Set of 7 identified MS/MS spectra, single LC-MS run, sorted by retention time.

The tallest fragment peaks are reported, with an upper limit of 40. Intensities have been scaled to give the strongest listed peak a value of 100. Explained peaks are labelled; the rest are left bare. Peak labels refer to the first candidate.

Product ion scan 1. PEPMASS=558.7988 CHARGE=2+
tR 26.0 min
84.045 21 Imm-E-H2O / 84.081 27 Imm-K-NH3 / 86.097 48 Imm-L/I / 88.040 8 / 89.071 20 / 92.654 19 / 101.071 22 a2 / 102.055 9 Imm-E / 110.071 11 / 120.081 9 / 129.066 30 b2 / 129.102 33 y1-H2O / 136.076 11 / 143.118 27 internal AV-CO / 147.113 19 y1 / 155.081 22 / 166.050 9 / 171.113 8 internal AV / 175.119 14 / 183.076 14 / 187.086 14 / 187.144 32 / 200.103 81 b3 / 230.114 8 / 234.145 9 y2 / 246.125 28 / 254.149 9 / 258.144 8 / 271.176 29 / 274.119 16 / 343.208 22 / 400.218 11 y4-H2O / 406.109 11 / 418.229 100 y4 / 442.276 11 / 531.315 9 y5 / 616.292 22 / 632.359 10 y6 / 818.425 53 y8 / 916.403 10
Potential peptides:
1. AGAVGETLPSSK | 99%

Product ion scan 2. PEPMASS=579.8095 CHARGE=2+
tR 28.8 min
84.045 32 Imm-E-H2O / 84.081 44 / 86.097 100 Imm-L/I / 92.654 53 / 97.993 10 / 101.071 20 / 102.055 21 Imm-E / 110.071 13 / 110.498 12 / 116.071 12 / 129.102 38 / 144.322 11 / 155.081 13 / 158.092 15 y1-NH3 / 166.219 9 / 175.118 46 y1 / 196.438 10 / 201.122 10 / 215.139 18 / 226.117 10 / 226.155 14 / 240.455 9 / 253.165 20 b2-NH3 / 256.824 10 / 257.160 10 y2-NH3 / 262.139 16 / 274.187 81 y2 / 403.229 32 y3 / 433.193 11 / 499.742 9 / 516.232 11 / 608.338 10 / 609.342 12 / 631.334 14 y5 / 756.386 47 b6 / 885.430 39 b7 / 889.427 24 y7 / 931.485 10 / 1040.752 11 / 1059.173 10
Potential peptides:
1. LREELDEVR | 99%

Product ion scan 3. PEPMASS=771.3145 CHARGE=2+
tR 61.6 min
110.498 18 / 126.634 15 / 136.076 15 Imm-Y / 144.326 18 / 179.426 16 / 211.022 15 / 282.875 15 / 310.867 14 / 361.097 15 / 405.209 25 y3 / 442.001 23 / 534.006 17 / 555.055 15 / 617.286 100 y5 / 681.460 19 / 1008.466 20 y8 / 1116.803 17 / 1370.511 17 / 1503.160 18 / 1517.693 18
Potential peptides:
1. M(ox)PEC(cam)YLDPDTER | 90%

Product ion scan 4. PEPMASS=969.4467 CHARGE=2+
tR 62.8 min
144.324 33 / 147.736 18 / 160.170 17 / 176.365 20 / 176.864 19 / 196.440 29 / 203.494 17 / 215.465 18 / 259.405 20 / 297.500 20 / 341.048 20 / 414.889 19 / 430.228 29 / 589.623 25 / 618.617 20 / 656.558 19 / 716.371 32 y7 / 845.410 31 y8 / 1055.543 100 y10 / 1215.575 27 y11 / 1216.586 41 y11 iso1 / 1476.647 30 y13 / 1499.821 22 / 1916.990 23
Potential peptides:
1. FSVQNM(ox)C(cam)PIEGEANVAR | 90%

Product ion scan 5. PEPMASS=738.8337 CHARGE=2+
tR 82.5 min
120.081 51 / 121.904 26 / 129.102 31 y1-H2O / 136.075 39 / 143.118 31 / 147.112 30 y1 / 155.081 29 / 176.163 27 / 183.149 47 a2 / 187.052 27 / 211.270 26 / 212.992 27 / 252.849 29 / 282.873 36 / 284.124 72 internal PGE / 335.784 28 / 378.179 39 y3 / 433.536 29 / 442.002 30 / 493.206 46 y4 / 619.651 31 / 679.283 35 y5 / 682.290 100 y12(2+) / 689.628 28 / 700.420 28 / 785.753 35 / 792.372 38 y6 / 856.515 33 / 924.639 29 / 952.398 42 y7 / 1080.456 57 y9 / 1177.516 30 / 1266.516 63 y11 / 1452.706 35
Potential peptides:
1. LPGEGAC(cam)LWDAC(cam)K | 99%

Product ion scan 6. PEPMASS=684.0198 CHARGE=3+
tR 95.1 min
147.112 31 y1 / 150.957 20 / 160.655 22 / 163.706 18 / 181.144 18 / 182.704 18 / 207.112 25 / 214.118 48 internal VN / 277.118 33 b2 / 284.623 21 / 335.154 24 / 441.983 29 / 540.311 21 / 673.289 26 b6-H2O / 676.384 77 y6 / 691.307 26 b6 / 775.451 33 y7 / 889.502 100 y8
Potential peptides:
1. FEQQSAVNSAVNVSDLTLK | 90%

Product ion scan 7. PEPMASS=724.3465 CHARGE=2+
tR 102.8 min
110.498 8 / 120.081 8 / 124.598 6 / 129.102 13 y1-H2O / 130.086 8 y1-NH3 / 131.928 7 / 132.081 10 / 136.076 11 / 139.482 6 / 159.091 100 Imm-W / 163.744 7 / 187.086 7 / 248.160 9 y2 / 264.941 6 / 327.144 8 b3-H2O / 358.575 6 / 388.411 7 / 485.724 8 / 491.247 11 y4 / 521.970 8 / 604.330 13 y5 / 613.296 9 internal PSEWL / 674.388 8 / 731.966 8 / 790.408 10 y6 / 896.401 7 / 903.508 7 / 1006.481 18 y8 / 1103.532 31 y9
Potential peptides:
1. ASWPSEWLQDTK | 99%

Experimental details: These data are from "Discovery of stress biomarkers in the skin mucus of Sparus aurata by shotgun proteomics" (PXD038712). Sample species: Sparus aurata. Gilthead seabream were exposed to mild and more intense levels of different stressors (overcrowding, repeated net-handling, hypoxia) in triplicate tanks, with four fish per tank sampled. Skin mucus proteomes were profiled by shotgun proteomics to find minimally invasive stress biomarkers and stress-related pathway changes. The sample: material: skin mucus; treatment: hypoxia. Cleaved with trypsin. Spectrometer: Q Exactive.